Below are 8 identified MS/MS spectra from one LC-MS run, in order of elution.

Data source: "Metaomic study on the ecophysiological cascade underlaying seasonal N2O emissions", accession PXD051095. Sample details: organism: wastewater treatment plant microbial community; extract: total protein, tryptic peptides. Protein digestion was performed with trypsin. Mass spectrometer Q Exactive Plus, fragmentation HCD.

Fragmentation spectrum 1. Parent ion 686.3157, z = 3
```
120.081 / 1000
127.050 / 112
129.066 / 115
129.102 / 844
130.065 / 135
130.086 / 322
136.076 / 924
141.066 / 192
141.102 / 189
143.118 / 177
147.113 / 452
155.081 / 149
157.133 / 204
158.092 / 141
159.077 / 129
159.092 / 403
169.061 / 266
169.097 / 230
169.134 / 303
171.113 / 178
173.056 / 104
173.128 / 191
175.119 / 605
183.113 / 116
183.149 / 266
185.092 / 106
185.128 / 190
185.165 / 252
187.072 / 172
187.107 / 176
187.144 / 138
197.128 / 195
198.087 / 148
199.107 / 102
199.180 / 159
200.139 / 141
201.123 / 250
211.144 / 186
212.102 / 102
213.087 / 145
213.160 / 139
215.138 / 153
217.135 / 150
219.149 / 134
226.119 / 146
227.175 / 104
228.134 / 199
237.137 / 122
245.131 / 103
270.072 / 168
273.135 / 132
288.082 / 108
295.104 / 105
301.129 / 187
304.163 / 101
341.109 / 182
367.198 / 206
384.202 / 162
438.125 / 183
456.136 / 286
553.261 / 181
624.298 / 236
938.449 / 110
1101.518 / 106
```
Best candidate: EGGDDVFVHYSNIAGEGYK, 90%
Elemental formula: C91H129N23O32
Bonds covered: 7 of 18
Fragment assignments:
```
120.081 / 1000 [imm F]
127.050 / 112 [?]
129.066 / 115 [?]
129.102 / 844 [y1-H2O]
130.065 / 135 [?]
130.086 / 322 [y1-NH3]
136.076 / 924 [imm Y]
141.066 / 192 [?]
141.102 / 189 [?]
143.118 / 177 [?]
147.113 / 452 [y1]
155.081 / 149 [?]
157.133 / 204 [?]
158.092 / 141 [?]
159.077 / 129 [a2]
159.092 / 403 [?]
169.061 / 266 [b2-H2O]
169.097 / 230 [?]
169.134 / 303 [?]
171.113 / 178 [?]
173.056 / 104 [?]
173.128 / 191 [?]
175.119 / 605 [?]
183.113 / 116 [?]
183.149 / 266 [?]
185.092 / 106 [?]
185.128 / 190 [?]
185.165 / 252 [?]
187.072 / 172 [b2]
187.107 / 176 [?]
187.144 / 138 [?]
197.128 / 195 [?]
198.087 / 148 [?]
199.107 / 102 [?]
199.180 / 159 [?]
200.139 / 141 [?]
201.123 / 250 [?]
211.144 / 186 [?]
212.102 / 102 [?]
213.087 / 145 [?]
213.160 / 139 [?]
215.138 / 153 [?]
217.135 / 150 [?]
219.149 / 134 [?]
226.119 / 146 [?]
227.175 / 104 [?]
228.134 / 199 [?]
237.137 / 122 [?]
245.131 / 103 [?]
270.072 / 168 [?]
273.135 / 132 [?]
288.082 / 108 [internal GDD]
295.104 / 105 [?]
301.129 / 187 [?]
304.163 / 101 [?]
341.109 / 182 [b4-H2O]
367.198 / 206 [y3]
384.202 / 162 [internal FVH]
438.125 / 183 [?]
456.136 / 286 [b5-H2O]
553.261 / 181 [y5]
624.298 / 236 [y6]
938.449 / 110 [y9]
1101.518 / 106 [y10]
```

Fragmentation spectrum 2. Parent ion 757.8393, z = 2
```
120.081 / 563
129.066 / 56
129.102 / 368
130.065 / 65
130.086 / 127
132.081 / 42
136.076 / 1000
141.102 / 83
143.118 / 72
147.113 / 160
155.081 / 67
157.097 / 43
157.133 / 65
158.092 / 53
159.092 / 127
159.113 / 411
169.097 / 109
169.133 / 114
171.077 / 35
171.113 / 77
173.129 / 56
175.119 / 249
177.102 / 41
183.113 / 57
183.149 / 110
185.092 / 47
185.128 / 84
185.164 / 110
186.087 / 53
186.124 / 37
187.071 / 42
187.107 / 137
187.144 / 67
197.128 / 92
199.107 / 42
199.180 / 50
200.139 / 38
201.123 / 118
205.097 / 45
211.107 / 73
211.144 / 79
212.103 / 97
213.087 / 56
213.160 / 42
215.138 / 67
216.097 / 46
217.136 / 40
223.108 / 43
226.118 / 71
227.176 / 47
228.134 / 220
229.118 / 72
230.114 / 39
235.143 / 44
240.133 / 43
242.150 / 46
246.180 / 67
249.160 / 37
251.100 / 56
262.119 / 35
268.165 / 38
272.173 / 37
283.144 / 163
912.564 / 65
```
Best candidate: SVYFDYDSYEVK, 90%
Elemental formula: C71H95N13O24
Bonds covered: 3 of 11
Fragment assignments:
```
120.081 / 563 [imm F]
129.066 / 56 [?]
129.102 / 368 [y1-H2O]
130.065 / 65 [?]
130.086 / 127 [y1-NH3]
132.081 / 42 [?]
136.076 / 1000 [imm Y]
141.102 / 83 [?]
143.118 / 72 [?]
147.113 / 160 [y1]
155.081 / 67 [?]
157.097 / 43 [?]
157.133 / 65 [?]
158.092 / 53 [?]
159.092 / 127 [?]
159.113 / 411 [a2]
169.097 / 109 [b2-H2O]
169.133 / 114 [?]
171.077 / 35 [?]
171.113 / 77 [?]
173.129 / 56 [?]
175.119 / 249 [?]
177.102 / 41 [?]
183.113 / 57 [?]
183.149 / 110 [?]
185.092 / 47 [?]
185.128 / 84 [?]
185.164 / 110 [?]
186.087 / 53 [?]
186.124 / 37 [?]
187.071 / 42 [?]
187.107 / 137 [b2]
187.144 / 67 [?]
197.128 / 92 [?]
199.107 / 42 [?]
199.180 / 50 [?]
200.139 / 38 [?]
201.123 / 118 [?]
205.097 / 45 [?]
211.107 / 73 [?]
211.144 / 79 [?]
212.103 / 97 [?]
213.087 / 56 [?]
213.160 / 42 [?]
215.138 / 67 [?]
216.097 / 46 [?]
217.136 / 40 [?]
223.108 / 43 [?]
226.118 / 71 [?]
227.176 / 47 [?]
228.134 / 220 [?]
229.118 / 72 [?]
230.114 / 39 [?]
235.143 / 44 [?]
240.133 / 43 [?]
242.150 / 46 [?]
246.180 / 67 [y2]
249.160 / 37 [?]
251.100 / 56 [?]
262.119 / 35 [?]
268.165 / 38 [?]
272.173 / 37 [?]
283.144 / 163 [?]
912.564 / 65 [?]
```

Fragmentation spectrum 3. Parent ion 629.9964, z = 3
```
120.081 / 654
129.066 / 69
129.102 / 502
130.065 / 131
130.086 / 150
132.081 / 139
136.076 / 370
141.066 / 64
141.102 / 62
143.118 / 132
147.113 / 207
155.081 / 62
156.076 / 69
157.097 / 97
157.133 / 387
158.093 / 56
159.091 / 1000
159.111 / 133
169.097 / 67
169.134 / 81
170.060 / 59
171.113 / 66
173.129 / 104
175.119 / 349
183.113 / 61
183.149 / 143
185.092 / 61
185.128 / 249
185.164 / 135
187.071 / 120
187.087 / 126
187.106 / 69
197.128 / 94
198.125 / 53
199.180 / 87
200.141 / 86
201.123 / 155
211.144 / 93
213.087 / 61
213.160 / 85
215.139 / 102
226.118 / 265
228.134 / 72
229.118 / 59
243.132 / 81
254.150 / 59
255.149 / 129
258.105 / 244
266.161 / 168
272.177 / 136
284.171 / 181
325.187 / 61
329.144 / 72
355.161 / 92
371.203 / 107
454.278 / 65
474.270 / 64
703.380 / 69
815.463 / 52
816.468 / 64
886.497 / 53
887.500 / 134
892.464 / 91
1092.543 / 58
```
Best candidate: LAWLSPQEAGAFYAVHK, 90%
Elemental formula: C90H130N22O23
Bonds covered: 7 of 16
Fragment assignments:
```
120.081 / 654 [imm F]
129.066 / 69 [?]
129.102 / 502 [y1-H2O]
130.065 / 131 [?]
130.086 / 150 [y1-NH3]
132.081 / 139 [?]
136.076 / 370 [imm Y]
141.066 / 64 [?]
141.102 / 62 [?]
143.118 / 132 [?]
147.113 / 207 [y1]
155.081 / 62 [?]
156.076 / 69 [?]
157.097 / 97 [?]
157.133 / 387 [a2]
158.093 / 56 [?]
159.091 / 1000 [imm W]
159.111 / 133 [?]
169.097 / 67 [?]
169.134 / 81 [?]
170.060 / 59 [?]
171.113 / 66 [?]
173.129 / 104 [?]
175.119 / 349 [?]
183.113 / 61 [?]
183.149 / 143 [?]
185.092 / 61 [?]
185.128 / 249 [b2]
185.164 / 135 [?]
187.071 / 120 [?]
187.087 / 126 [?]
187.106 / 69 [?]
197.128 / 94 [?]
198.125 / 53 [?]
199.180 / 87 [?]
200.141 / 86 [?]
201.123 / 155 [?]
211.144 / 93 [?]
213.087 / 61 [?]
213.160 / 85 [?]
215.139 / 102 [?]
226.118 / 265 [?]
228.134 / 72 [?]
229.118 / 59 [?]
243.132 / 81 [?]
254.150 / 59 [?]
255.149 / 129 [?]
258.105 / 244 [?]
266.161 / 168 [y2-H2O]
272.177 / 136 [?]
284.171 / 181 [y2]
325.187 / 61 [?]
329.144 / 72 [internal QEA]
355.161 / 92 [internal PQE]
371.203 / 107 [b3]
454.278 / 65 [y4]
474.270 / 64 [?]
703.380 / 69 [?]
815.463 / 52 [?]
816.468 / 64 [?]
886.497 / 53 [?]
887.500 / 134 [?]
892.464 / 91 [y8]
1092.543 / 58 [y10]
```

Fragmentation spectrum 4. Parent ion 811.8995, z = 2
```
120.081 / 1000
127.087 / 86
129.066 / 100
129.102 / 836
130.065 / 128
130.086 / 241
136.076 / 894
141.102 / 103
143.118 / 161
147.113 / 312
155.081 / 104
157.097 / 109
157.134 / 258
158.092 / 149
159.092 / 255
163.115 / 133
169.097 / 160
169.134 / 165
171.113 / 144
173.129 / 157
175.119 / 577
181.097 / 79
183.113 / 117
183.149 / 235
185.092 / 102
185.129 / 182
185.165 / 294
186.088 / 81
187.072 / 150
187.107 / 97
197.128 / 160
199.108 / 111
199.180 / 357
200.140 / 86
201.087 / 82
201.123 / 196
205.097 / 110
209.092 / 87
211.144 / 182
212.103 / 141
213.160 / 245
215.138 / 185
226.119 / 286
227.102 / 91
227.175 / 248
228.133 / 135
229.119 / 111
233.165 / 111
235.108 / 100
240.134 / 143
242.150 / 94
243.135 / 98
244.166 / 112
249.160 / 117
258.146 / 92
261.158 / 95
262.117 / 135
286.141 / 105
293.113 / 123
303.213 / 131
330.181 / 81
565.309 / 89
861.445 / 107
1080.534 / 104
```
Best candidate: ASVGEVSDALEAVYGR, 90%
Elemental formula: C69H111N19O26
Bonds covered: 4 of 15
Fragment assignments:
```
120.081 / 1000 [?]
127.087 / 86 [?]
129.066 / 100 [?]
129.102 / 836 [?]
130.065 / 128 [?]
130.086 / 241 [?]
136.076 / 894 [imm Y]
141.102 / 103 [?]
143.118 / 161 [?]
147.113 / 312 [?]
155.081 / 104 [?]
157.097 / 109 [?]
157.134 / 258 [?]
158.092 / 149 [y1-NH3]
159.092 / 255 [?]
163.115 / 133 [?]
169.097 / 160 [?]
169.134 / 165 [?]
171.113 / 144 [?]
173.129 / 157 [?]
175.119 / 577 [y1]
181.097 / 79 [?]
183.113 / 117 [?]
183.149 / 235 [?]
185.092 / 102 [?]
185.129 / 182 [?]
185.165 / 294 [?]
186.088 / 81 [?]
187.072 / 150 [?]
187.107 / 97 [?]
197.128 / 160 [?]
199.108 / 111 [?]
199.180 / 357 [?]
200.140 / 86 [?]
201.087 / 82 [?]
201.123 / 196 [?]
205.097 / 110 [?]
209.092 / 87 [?]
211.144 / 182 [?]
212.103 / 141 [?]
213.160 / 245 [?]
215.138 / 185 [?]
226.119 / 286 [?]
227.102 / 91 [?]
227.175 / 248 [?]
228.133 / 135 [?]
229.119 / 111 [?]
233.165 / 111 [?]
235.108 / 100 [?]
240.134 / 143 [b3-H2O]
242.150 / 94 [?]
243.135 / 98 [?]
244.166 / 112 [?]
249.160 / 117 [?]
258.146 / 92 [b3]
261.158 / 95 [?]
262.117 / 135 [?]
286.141 / 105 [?]
293.113 / 123 [?]
303.213 / 131 [?]
330.181 / 81 [?]
565.309 / 89 [y5]
861.445 / 107 [y8-NH3]
1080.534 / 104 [y10]
```

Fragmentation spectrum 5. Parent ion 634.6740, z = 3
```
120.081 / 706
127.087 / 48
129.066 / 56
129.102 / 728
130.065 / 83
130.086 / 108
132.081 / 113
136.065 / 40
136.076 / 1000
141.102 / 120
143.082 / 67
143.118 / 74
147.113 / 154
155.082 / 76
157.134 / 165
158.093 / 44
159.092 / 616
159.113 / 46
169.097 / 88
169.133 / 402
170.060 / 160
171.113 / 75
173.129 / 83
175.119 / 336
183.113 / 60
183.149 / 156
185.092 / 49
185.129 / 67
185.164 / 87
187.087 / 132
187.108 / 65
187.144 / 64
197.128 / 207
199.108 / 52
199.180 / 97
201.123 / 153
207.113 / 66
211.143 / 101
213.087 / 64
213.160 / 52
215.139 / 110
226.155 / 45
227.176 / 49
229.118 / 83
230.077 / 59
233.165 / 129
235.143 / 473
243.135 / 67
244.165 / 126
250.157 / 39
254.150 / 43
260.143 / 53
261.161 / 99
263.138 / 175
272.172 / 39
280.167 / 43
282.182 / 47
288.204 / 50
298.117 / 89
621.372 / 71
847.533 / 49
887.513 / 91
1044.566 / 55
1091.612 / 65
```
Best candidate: VYAPVGSHEDLLAYLVR, 90%
Elemental formula: C88H136N22O25
Bonds covered: 5 of 16
Fragment assignments:
```
120.081 / 706 [?]
127.087 / 48 [?]
129.066 / 56 [?]
129.102 / 728 [?]
130.065 / 83 [?]
130.086 / 108 [?]
132.081 / 113 [?]
136.065 / 40 [?]
136.076 / 1000 [imm Y]
141.102 / 120 [?]
143.082 / 67 [?]
143.118 / 74 [?]
147.113 / 154 [?]
155.082 / 76 [?]
157.134 / 165 [?]
158.093 / 44 [y1-NH3]
159.092 / 616 [?]
159.113 / 46 [?]
169.097 / 88 [?]
169.133 / 402 [?]
170.060 / 160 [?]
171.113 / 75 [?]
173.129 / 83 [?]
175.119 / 336 [y1]
183.113 / 60 [?]
183.149 / 156 [?]
185.092 / 49 [?]
185.129 / 67 [?]
185.164 / 87 [?]
187.087 / 132 [?]
187.108 / 65 [?]
187.144 / 64 [?]
197.128 / 207 [?]
199.108 / 52 [?]
199.180 / 97 [?]
201.123 / 153 [?]
207.113 / 66 [?]
211.143 / 101 [?]
213.087 / 64 [?]
213.160 / 52 [?]
215.139 / 110 [?]
226.155 / 45 [?]
227.176 / 49 [?]
229.118 / 83 [?]
230.077 / 59 [?]
233.165 / 129 [?]
235.143 / 473 [a2]
243.135 / 67 [?]
244.165 / 126 [?]
250.157 / 39 [?]
254.150 / 43 [internal PVG]
260.143 / 53 [?]
261.161 / 99 [?]
263.138 / 175 [b2]
272.172 / 39 [?]
280.167 / 43 [?]
282.182 / 47 [?]
288.204 / 50 [?]
298.117 / 89 [?]
621.372 / 71 [y5]
847.533 / 49 [y7]
887.513 / 91 [?]
1044.566 / 55 [?]
1091.612 / 65 [y9]
```

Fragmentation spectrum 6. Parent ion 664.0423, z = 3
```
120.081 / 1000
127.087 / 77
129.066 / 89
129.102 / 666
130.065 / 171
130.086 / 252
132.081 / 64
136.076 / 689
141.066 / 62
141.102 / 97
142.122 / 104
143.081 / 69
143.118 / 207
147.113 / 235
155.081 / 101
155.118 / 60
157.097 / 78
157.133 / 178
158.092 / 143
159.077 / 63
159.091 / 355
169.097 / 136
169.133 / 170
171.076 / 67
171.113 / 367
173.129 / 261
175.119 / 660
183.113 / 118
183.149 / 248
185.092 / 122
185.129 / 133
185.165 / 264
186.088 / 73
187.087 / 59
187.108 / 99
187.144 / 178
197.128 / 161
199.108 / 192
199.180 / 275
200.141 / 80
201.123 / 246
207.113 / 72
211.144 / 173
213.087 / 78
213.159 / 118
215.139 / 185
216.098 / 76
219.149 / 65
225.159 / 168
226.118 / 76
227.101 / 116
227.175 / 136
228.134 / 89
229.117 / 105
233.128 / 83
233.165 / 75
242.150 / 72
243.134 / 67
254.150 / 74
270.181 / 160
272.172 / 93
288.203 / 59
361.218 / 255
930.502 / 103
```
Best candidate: IGVLGITSYRPFPIDSVR, 90%
Elemental formula: C92H148N24O25
Bonds covered: 5 of 17
Fragment assignments:
```
120.081 / 1000 [imm F]
127.087 / 77 [?]
129.066 / 89 [?]
129.102 / 666 [?]
130.065 / 171 [?]
130.086 / 252 [?]
132.081 / 64 [?]
136.076 / 689 [imm Y]
141.066 / 62 [?]
141.102 / 97 [?]
142.122 / 104 [?]
143.081 / 69 [?]
143.118 / 207 [a2]
147.113 / 235 [?]
155.081 / 101 [?]
155.118 / 60 [?]
157.097 / 78 [?]
157.133 / 178 [?]
158.092 / 143 [y1-NH3]
159.077 / 63 [?]
159.091 / 355 [?]
169.097 / 136 [?]
169.133 / 170 [?]
171.076 / 67 [?]
171.113 / 367 [b2]
173.129 / 261 [?]
175.119 / 660 [y1]
183.113 / 118 [?]
183.149 / 248 [?]
185.092 / 122 [?]
185.129 / 133 [?]
185.165 / 264 [?]
186.088 / 73 [?]
187.087 / 59 [?]
187.108 / 99 [?]
187.144 / 178 [?]
197.128 / 161 [?]
199.108 / 192 [?]
199.180 / 275 [?]
200.141 / 80 [?]
201.123 / 246 [?]
207.113 / 72 [?]
211.144 / 173 [?]
213.087 / 78 [?]
213.159 / 118 [?]
215.139 / 185 [?]
216.098 / 76 [?]
219.149 / 65 [?]
225.159 / 168 [?]
226.118 / 76 [?]
227.101 / 116 [?]
227.175 / 136 [?]
228.134 / 89 [?]
229.117 / 105 [?]
233.128 / 83 [?]
233.165 / 75 [?]
242.150 / 72 [?]
243.134 / 67 [?]
254.150 / 74 [?]
270.181 / 160 [b3]
272.172 / 93 [?]
288.203 / 59 [?]
361.218 / 255 [y3]
930.502 / 103 [y8]
```

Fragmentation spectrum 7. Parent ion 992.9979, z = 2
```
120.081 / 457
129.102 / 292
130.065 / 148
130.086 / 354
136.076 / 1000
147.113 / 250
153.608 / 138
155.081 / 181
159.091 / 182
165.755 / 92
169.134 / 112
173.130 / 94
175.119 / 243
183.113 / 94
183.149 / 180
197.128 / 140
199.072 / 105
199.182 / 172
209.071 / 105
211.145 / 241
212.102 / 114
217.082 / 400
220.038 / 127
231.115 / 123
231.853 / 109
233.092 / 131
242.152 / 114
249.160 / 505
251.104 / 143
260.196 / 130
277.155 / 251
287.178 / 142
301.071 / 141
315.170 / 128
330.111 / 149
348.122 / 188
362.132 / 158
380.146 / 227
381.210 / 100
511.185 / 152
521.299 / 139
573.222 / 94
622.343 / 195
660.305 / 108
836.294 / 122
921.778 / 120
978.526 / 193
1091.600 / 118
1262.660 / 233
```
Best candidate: IYSEMVGNILQDTSSSLK, 90%
Elemental formula: C85H141N21O31S
Bonds covered: 8 of 17
Fragment assignments:
```
120.081 / 457 [?]
129.102 / 292 [y1-H2O]
130.065 / 148 [?]
130.086 / 354 [y1-NH3]
136.076 / 1000 [imm Y]
147.113 / 250 [y1]
153.608 / 138 [?]
155.081 / 181 [?]
159.091 / 182 [?]
165.755 / 92 [?]
169.134 / 112 [?]
173.130 / 94 [?]
175.119 / 243 [?]
183.113 / 94 [?]
183.149 / 180 [?]
197.128 / 140 [?]
199.072 / 105 [?]
199.182 / 172 [?]
209.071 / 105 [?]
211.145 / 241 [?]
212.102 / 114 [?]
217.082 / 400 [?]
220.038 / 127 [?]
231.115 / 123 [?]
231.853 / 109 [?]
233.092 / 131 [?]
242.152 / 114 [?]
249.160 / 505 [a2]
251.104 / 143 [?]
260.196 / 130 [y2]
277.155 / 251 [b2]
287.178 / 142 [?]
301.071 / 141 [?]
315.170 / 128 [?]
330.111 / 149 [internal SEM-H2O]
348.122 / 188 [internal SEM]
362.132 / 158 [internal YSE-H2O]
380.146 / 227 [internal YSE]
381.210 / 100 [?]
511.185 / 152 [internal YSEM]
521.299 / 139 [y5]
573.222 / 94 [?]
622.343 / 195 [y6]
660.305 / 108 [?]
836.294 / 122 [?]
921.778 / 120 [?]
978.526 / 193 [y9]
1091.600 / 118 [y10]
1262.660 / 233 [y12]
```

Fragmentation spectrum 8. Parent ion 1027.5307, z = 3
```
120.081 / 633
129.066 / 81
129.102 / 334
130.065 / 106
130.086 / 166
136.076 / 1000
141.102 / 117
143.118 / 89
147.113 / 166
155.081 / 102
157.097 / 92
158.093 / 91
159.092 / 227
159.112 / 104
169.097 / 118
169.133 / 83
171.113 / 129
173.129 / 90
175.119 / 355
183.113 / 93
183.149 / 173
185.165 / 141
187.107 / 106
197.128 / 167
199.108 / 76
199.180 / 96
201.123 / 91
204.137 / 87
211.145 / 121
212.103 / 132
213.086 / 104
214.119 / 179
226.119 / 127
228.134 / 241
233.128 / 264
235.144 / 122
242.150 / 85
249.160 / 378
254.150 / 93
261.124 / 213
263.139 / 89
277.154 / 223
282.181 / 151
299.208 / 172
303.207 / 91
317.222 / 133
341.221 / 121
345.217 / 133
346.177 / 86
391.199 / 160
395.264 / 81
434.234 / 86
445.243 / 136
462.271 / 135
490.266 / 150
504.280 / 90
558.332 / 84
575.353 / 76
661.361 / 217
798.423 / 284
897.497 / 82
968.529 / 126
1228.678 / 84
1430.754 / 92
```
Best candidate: IYVGGLPYSTTEQQLSDLFAVHGAVTSAR, 90%
Elemental formula: C138H214N36O44
Bonds covered: 10 of 28
Fragment assignments:
```
120.081 / 633 [imm F]
129.066 / 81 [?]
129.102 / 334 [?]
130.065 / 106 [?]
130.086 / 166 [?]
136.076 / 1000 [imm Y]
141.102 / 117 [?]
143.118 / 89 [?]
147.113 / 166 [?]
155.081 / 102 [?]
157.097 / 92 [?]
158.093 / 91 [y1-NH3]
159.092 / 227 [?]
159.112 / 104 [?]
169.097 / 118 [?]
169.133 / 83 [?]
171.113 / 129 [?]
173.129 / 90 [?]
175.119 / 355 [y1]
183.113 / 93 [?]
183.149 / 173 [?]
185.165 / 141 [?]
187.107 / 106 [?]
197.128 / 167 [?]
199.108 / 76 [?]
199.180 / 96 [?]
201.123 / 91 [?]
204.137 / 87 [?]
211.145 / 121 [?]
212.103 / 132 [?]
213.086 / 104 [?]
214.119 / 179 [internal VGG]
226.119 / 127 [?]
228.134 / 241 [internal GGL]
233.128 / 264 [?]
235.144 / 122 [?]
242.150 / 85 [?]
249.160 / 378 [a2]
254.150 / 93 [?]
261.124 / 213 [?]
263.139 / 89 [?]
277.154 / 223 [b2]
282.181 / 151 [?]
299.208 / 172 [?]
303.207 / 91 [?]
317.222 / 133 [?]
341.221 / 121 [?]
345.217 / 133 [?]
346.177 / 86 [?]
391.199 / 160 [y8-NH3 2+]
395.264 / 81 [?]
434.234 / 86 [y4]
445.243 / 136 [?]
462.271 / 135 [a5]
490.266 / 150 [b5]
504.280 / 90 [?]
558.332 / 84 [?]
575.353 / 76 [?]
661.361 / 217 [y7]
798.423 / 284 [y8]
897.497 / 82 [y9]
968.529 / 126 [y10]
1228.678 / 84 [y12]
1430.754 / 92 [y14]
```